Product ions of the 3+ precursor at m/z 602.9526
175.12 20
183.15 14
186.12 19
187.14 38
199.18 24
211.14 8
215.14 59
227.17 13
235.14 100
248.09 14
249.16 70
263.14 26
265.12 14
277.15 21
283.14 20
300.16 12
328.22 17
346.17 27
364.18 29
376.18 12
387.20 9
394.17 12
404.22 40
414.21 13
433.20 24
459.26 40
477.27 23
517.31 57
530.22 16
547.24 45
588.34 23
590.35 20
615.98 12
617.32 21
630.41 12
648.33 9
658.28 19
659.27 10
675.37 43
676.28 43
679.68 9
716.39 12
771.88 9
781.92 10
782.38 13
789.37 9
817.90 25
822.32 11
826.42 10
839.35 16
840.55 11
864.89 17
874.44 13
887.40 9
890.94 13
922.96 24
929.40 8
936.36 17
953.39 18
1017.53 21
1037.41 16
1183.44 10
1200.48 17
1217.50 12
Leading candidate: YVTLIYTNYENGKND - 0.99
Modified residues: none
Calculated monoisotopic mass: 1805.8472 Da
Intensity explained: 62%
Cleavages seen: 11 of 14
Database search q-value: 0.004
Protein's organism: Mus musculus
Observed mass: 1805.836 Da
Cleavage: one end was not made by the enzyme
Stretches of unproven order: Y1-V2, Y6-T7, N14-D15
Identified fragments:
  248.09 y2
  376.18 y3
  433.20 y4
  547.24 y5
  676.28 y6
  839.35 y7
  953.39 y8
  1217.50 y10
  263.14 b2
  364.18 b3
  477.27 b4
  590.35 b5
  530.22 y5-NH3
  265.12 y5-H2O++
  658.28 y6-H2O
  822.32 y7-NH3
  936.36 y8-NH3
  1037.41 y9-NH3
  1200.48 y10-NH3
  346.17 b3-H2O
  459.26 b4-H2O
  771.88 b13-NH3++
  235.14 a2
  186.12 int GK
  187.14 int TL-CO
  199.18 int LI-CO
  215.14 int TL
  227.17 int LI
  249.16 int IY-CO
  277.15 int IY
  300.16 int NGK
  328.22 int TLI
  414.21 int NGKN

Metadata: The analysed material came from Mus musculus. Sample conditions: material: neutrophils; treatment: fMLP; bait GST-Rac1-G15A; extract: GST-Rac1-G15A pull-down, high-pH reversed-phase fractions. Cleaved with trypsin. Spectra were recorded on Orbitrap Fusion Lumos using HCD fragmentation.